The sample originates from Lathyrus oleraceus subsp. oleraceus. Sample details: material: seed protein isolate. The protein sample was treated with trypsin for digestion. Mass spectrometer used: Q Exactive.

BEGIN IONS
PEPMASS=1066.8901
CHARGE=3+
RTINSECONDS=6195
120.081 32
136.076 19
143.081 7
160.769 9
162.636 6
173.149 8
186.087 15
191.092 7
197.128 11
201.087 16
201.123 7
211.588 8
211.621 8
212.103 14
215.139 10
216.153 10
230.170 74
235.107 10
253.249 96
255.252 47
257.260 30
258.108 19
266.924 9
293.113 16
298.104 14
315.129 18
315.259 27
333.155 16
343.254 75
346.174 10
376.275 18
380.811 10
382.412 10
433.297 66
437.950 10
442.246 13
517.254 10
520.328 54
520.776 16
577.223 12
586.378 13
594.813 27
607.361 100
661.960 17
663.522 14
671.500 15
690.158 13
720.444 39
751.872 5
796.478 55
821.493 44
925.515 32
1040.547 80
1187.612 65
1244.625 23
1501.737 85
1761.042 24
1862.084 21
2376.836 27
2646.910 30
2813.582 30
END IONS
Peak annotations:
* 120.081 = F immonium
* 136.076 = Y immonium
* 143.081 = internal AA
* 186.087 = internal GQ
* 197.128 = internal LT-18
* 201.087 = internal EA
* 201.123 = internal LS
* 212.103 = internal PN
* 215.139 = internal LT
* 230.170 = intact tag
* 258.108 = internal QE
* 293.113 = internal EY
* 315.129 = internal GQE
* 315.259 = a1
* 333.155 = internal FGQ
* 343.254 = b1
* 376.275 = y1
* 433.297 = y2
* 520.328 = y3
* 607.361 = y4
* 720.444 = y5
* 796.478 = b5
* 821.493 = y6
* 925.515 = b6
* 1040.547 = b7
* 1187.612 = b8
* 1244.625 = b9
* 1501.737 = b11
Proposed sequence: (+229.16)-IPNLEEDFGQEAAEYLSELTLSSGK(+229.16)
Confidence in the match: very high
Elemental formula: C136[13C]8H226N30[15N]2O49 | Matched intensity: 64% | Bond coverage: 13 of 24 | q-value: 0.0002 | Precursor neutral mass: 3197.648 Da | Stretches of unproven order: P2-E5, Q10-E11, A12-L19